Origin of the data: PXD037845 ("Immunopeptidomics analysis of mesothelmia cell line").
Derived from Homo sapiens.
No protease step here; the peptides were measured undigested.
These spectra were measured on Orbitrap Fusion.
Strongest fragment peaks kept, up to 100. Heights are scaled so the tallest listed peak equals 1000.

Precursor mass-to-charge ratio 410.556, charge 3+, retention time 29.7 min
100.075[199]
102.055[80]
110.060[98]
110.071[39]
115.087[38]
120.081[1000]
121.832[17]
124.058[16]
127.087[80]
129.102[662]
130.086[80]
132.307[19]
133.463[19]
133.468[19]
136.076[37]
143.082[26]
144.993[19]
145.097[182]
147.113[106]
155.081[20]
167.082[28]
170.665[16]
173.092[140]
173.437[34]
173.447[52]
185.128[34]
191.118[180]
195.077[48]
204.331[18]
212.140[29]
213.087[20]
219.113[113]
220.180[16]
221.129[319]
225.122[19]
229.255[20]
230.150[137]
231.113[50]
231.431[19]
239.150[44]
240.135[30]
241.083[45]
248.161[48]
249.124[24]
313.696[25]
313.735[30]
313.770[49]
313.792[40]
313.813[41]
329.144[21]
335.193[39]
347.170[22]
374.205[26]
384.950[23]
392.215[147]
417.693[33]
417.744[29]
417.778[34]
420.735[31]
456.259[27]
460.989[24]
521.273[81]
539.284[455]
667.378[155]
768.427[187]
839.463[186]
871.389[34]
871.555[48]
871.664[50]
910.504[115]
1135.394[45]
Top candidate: ATFAATKFGSTK
Reliability: 0.99
Monoisotopic mass: 1228.6452 Da
Matched intensity: 72%
Measured neutral mass: 1228.646 Da
Residues the ladder does not order: A1-T2
Fragment ions:
115.087: internal-AA-CO
120.081: imm F
129.102: y_1-H2O
130.086: y_1-NH3
143.082: internal-AA
145.097: a_2
147.113: y_1
155.081: b_2-H2O
173.092: b_2
191.118: internal-FA-CO
219.113: internal-FA
221.129: internal-TF-CO
230.150: y_2-H2O
231.113: internal-TF-H2O
248.161: y_2
249.124: internal-TF
335.193: y_3
374.205: y_4-H2O
392.215: y_4
521.273: y_5-H2O
539.284: y_5
667.378: y_6
768.427: y_7
839.463: y_8
910.504: y_9